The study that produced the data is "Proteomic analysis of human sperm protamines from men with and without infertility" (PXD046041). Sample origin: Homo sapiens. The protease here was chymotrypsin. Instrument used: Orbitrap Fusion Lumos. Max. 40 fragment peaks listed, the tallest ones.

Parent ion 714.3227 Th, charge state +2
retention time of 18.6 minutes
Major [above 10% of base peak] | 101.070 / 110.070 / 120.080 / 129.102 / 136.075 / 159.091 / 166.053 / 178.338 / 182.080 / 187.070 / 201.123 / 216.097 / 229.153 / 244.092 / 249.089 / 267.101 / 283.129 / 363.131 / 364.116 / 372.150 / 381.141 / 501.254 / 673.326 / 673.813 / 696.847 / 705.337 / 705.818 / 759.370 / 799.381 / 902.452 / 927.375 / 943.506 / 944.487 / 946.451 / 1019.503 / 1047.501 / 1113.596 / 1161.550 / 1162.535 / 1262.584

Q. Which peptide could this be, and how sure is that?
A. TGWRPGSGFTNTM(ox) - 0.99

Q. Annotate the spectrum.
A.
ion	m/z
imm F	120.080
imm W	159.091
y1	166.053
internal TN	216.097
y2-H2O	249.089
y2	267.101
y3-H2O	363.131
y3-NH3	364.116
y3	381.141
b4	501.254
prec-NH3 2+	705.818
b8	799.381
y9	927.375
b9	946.451
a10	1019.503
b10	1047.501
b11	1161.550
b12	1262.584